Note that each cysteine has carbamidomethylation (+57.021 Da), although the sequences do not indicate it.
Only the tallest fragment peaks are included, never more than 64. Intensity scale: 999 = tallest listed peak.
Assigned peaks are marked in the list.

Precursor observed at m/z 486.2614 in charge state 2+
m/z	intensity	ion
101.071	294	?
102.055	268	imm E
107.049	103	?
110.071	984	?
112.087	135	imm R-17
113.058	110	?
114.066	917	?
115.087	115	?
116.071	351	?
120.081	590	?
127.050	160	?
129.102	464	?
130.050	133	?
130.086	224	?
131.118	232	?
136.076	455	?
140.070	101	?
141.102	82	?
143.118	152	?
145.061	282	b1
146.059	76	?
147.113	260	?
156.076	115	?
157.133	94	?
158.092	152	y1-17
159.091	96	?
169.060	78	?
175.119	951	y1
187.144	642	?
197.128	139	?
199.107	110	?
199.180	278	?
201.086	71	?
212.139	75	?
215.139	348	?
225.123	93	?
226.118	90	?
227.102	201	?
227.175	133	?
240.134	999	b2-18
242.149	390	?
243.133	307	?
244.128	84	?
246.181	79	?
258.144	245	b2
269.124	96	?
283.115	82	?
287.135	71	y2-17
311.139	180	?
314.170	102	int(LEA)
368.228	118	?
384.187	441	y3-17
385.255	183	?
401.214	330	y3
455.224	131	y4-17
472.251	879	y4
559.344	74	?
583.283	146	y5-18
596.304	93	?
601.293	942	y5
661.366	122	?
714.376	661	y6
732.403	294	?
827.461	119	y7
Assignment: [Carbamyl]-TLLEAPER (fairly confident)
Modifications: carbamylation on the N-terminus; Calculated monoisotopic mass: 970.5084 Da; Error: -0.1 ppm; Share of listed intensity explained: 40%; Precursor neutral mass: 970.508 Da; Order not shown by the fragments: P6-E7

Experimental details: Sample species: Rattus norvegicus. The study defines the protein composition of scent marks deposited by female rats and compares it with voided urine and clitoral gland extracts to identify the tissue origin of scent proteins. Samples come from Brown Norway and Wistar Han laboratory females and from wild-caught females, and were analysed by label-free quantitative proteomics. Recorded for this sample: method: nanoLC-MS/MS, data-dependent acquisition, label-free. The proteins were cleaved with trypsin.